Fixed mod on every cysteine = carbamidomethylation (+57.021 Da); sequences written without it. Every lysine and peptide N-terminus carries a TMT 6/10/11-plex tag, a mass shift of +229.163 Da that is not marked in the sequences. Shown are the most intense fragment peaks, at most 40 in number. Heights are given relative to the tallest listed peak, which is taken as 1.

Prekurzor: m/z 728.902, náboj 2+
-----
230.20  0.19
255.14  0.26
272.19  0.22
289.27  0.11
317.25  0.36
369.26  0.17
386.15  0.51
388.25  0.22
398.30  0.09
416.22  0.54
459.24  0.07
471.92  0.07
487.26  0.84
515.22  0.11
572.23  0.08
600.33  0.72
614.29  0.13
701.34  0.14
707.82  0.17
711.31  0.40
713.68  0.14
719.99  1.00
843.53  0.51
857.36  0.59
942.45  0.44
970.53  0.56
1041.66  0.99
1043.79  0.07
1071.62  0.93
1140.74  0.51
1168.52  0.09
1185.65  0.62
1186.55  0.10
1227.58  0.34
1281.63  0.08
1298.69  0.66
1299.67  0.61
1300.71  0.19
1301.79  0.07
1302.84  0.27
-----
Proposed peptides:
- SVAIENVENPR, confident, 99%
Modifications: only the fixed ones | Monoisotopic mass: 1455.7884 Da | Explained intensity: 77% | Cleavages seen: 8 of 10 | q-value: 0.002 | Species: Paratrimastix pyriformis | Cleavage: one end was not made by the enzyme
Interpreted peaks:
- 255.14: y2-NH3+
- 272.19: y2+
- 289.27: a1+
- 317.25: b1+
- 369.26: y3-NH3+
- 386.15: y3+
- 388.25: a2+
- 398.30: b2-H2O+
- 416.22: b2+
- 459.24: a3+
- 471.92: b7++
- 487.26: b3+
- 515.22: y4+
- 572.23: a4+
- 600.33: b4+
- 614.29: y5+
- 719.99: precursor-H2O++
- 843.53: b6+
- 857.36: y7+
- 942.45: b7+
- 970.53: y8+
- 1041.66: y9+
- 1043.79: a8+
- 1071.62: b8+
- 1140.74: y10+
- 1168.52: b9-NH3+
- 1185.65: b9+
- 1186.55: b9+ 13C

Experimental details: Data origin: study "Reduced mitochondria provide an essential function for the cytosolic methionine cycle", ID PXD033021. Taxonomy: Paratrimastix pyriformis. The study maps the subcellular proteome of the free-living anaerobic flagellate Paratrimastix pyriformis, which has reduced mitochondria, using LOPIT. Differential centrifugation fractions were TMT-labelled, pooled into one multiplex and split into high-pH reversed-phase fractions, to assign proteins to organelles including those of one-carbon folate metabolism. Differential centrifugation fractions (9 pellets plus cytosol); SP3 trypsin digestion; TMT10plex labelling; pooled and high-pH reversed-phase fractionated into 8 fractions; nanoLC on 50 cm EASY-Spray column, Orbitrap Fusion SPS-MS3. Experimental condition: material: cells; tmt channels: differential centrifugation subcellular fractions (LOPIT). The digesting enzyme was trypsin. MS/MS on Orbitrap Fusion, fragmentation by CID. Fragment tolerance: 0.5 m/z.